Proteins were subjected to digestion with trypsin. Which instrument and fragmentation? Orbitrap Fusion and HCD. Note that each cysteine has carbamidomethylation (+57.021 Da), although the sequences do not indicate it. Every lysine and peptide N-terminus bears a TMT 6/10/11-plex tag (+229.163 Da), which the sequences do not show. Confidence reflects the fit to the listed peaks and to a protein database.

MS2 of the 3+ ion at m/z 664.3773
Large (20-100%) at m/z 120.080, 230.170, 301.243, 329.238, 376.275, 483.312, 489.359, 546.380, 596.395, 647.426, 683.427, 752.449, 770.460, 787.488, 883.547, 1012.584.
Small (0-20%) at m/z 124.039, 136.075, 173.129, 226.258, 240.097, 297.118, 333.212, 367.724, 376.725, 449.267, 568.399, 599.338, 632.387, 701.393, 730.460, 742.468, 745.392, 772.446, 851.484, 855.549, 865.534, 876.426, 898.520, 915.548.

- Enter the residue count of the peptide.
  Residues: 15.

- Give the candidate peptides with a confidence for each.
  VPGISSIEQGM[Oxidation]TGLK
Probability correct: 99%

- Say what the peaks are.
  {"230.17": "cleaved tag", "301.24": "a1", "329.24": "b1", "376.28": "y1", "483.31": "b3", "489.36": "y2", "546.38": "y3", "568.40": "a4", "596.40": "b4", "647.43": "y4", "683.43": "b5", "730.46": "y5-CH4SO", "742.47": "a6", "752.45": "b6-H2O", "770.46": "b6", "787.49": "y6-CH4SO", "851.48": "y6", "855.55": "a7", "865.53": "b7-H2O", "883.55": "b7", "915.55": "y7-CH4SO", "1012.58": "b8"}